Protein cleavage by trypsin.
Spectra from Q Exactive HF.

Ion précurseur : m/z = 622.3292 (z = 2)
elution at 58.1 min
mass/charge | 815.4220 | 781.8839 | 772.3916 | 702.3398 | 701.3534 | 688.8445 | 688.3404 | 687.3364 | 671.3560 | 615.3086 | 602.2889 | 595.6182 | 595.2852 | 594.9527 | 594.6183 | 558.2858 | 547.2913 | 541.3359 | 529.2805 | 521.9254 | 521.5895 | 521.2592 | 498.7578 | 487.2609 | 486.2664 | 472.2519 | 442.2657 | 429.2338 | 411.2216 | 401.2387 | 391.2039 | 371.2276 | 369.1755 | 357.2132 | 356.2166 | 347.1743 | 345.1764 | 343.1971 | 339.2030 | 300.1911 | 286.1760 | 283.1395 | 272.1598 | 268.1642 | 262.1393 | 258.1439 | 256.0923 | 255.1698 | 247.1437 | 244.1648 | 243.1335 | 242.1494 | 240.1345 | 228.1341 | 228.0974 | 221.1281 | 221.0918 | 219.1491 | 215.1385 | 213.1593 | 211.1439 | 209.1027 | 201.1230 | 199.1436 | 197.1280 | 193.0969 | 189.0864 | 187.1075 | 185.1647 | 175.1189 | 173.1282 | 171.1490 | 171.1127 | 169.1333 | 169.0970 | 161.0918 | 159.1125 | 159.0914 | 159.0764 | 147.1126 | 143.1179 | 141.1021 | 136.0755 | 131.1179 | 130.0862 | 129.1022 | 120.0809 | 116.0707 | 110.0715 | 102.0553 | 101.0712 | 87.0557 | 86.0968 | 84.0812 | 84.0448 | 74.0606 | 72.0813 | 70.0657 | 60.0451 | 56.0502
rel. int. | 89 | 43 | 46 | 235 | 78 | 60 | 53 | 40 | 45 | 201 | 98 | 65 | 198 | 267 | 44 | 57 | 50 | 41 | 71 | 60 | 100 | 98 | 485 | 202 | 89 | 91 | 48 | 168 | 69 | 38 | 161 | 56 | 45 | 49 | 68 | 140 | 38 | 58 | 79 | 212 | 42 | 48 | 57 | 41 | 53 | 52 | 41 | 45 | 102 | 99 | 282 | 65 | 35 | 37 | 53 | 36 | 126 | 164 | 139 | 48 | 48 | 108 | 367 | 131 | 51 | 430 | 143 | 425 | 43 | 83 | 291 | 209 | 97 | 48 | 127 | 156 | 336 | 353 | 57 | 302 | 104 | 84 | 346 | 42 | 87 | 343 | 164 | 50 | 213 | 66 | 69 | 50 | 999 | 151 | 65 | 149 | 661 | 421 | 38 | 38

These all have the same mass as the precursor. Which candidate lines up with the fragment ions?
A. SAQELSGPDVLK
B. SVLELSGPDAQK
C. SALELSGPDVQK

B, i.e. SVLELSGPDAQK.

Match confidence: very high
Matched peaks:
a1 60.0451
imm. P 70.0657
imm. V 72.0813
imm. E-H2O 84.0448
imm. K-NH3 84.0812
imm. L/I 86.0968
imm. Q 101.0712
imm. E 102.0553
y1-H2O 129.1022
y1-NH3 130.0862
y1 147.1126
a2 159.1125
b2-H2O 169.0970
b2 187.1075
y2-NH3 258.1439
b3 300.1911
internal LEL 356.2166
a4 401.2387
b4-H2O 411.2216
b4 429.2338
y10 2+ 529.2805
y5 558.2858
y6 615.3086
y7 702.3398
y8 815.4220